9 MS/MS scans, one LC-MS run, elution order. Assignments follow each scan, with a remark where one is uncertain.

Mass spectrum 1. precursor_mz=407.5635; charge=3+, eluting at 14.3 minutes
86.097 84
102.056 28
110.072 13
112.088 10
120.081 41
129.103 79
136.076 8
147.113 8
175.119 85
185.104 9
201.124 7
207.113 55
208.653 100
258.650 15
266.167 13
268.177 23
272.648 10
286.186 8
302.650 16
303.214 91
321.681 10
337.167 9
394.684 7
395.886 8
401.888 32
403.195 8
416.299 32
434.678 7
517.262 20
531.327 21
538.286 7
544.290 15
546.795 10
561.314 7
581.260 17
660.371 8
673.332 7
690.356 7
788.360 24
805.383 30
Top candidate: unassigned

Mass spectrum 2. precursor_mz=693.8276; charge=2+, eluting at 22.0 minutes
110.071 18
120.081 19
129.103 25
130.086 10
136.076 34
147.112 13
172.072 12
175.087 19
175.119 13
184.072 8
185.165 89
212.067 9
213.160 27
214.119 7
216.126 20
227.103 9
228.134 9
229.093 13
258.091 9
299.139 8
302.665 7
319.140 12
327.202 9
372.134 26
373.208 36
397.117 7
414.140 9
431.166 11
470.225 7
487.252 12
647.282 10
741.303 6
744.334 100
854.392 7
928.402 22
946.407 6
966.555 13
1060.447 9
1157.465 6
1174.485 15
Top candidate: no reliable match

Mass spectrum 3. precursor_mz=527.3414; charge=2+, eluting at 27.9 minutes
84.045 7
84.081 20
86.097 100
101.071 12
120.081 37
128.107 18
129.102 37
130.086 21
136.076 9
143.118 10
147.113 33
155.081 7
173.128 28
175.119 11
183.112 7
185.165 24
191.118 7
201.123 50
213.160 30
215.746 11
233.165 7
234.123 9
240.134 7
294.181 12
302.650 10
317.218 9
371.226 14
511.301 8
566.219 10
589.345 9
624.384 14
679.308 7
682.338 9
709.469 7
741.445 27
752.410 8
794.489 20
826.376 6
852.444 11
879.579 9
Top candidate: RGSPLLLGIK
How sure: 0.90
Annotated peaks:
* 84.081 = Imm-K-NH3
* 86.097 = Imm-L/I
* 129.102 = y1-H2O
* 130.086 = y1-NH3
* 147.113 = y1
* 317.218 = y3
* 511.301 = b5
* 624.384 = b6
* 794.489 = b8

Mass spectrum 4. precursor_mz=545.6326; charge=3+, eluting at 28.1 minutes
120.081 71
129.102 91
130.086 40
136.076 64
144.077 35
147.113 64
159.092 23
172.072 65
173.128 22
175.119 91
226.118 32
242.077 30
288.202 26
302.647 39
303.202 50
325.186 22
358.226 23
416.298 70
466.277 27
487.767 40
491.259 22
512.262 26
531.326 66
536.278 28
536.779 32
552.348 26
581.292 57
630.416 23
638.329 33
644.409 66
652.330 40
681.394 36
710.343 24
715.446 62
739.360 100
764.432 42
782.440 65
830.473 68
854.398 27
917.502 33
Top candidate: KPQVVETLSAYDGVK at M+1
How sure: 0.90
Annotated peaks:
* 129.102 = y1-H2O
* 130.086 = y1-NH3
* 136.076 = Imm-Y
* 147.113 = y1
* 303.202 = y3
* 325.186 = int. PQV
* 552.348 = b5
* 581.292 = y5
* 652.330 = y6
* 681.394 = b6
* 739.360 = y7
* 764.432 = b7-H2O
* 782.440 = b7

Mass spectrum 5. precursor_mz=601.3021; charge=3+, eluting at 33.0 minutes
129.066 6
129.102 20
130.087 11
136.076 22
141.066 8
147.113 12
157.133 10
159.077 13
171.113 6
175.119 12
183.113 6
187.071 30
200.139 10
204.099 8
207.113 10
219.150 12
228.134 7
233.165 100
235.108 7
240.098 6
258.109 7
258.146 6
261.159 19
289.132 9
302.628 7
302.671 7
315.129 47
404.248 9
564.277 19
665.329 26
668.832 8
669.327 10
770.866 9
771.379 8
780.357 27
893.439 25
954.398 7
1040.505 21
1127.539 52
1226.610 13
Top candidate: no confident match

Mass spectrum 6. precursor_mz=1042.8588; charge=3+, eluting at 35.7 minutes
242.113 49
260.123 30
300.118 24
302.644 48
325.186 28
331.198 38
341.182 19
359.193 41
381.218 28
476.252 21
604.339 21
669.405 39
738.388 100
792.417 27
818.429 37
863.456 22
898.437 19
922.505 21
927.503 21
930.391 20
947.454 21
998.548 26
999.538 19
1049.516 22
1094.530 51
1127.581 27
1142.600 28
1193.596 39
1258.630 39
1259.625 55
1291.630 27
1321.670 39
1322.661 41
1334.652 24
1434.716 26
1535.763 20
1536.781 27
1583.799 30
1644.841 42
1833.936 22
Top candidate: no confident match

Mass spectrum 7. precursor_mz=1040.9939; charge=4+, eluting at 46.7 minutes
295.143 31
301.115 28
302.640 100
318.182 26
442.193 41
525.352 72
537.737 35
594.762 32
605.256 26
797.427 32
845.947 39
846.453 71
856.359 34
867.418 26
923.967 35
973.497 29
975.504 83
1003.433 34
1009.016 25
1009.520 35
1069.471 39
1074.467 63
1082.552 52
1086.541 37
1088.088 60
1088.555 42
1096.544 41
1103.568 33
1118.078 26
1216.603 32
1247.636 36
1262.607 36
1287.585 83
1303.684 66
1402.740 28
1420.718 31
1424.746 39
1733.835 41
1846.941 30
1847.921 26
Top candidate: not identified

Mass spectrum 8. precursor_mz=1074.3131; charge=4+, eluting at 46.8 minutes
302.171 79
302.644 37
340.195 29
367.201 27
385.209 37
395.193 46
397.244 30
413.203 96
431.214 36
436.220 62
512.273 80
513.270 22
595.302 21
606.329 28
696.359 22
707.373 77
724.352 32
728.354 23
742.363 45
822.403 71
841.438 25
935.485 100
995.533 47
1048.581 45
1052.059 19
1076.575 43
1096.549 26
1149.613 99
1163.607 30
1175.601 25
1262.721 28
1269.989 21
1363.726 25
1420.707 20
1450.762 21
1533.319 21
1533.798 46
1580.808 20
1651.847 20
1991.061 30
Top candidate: no reliable match

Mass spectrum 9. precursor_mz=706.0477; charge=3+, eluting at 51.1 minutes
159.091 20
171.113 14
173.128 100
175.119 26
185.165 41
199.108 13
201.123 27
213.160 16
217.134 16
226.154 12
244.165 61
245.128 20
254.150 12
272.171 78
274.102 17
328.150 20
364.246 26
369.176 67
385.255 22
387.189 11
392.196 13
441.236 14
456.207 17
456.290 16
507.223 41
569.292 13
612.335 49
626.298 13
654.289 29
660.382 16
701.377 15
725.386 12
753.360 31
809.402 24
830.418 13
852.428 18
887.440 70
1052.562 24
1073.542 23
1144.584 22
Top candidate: no confident match

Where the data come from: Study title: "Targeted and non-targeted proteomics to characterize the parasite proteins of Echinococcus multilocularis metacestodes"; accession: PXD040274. organism=Echinococcus multilocularis. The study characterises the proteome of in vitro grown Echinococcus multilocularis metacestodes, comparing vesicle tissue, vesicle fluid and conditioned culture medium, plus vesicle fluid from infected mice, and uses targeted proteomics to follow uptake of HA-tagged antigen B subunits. Sample conditions: material: metacestode vesicle tissue; method: nanoLC C18, Q Exactive, data-dependent label-free. Proteins were cut into peptides with trypsin. Fragmentation technique: HCD.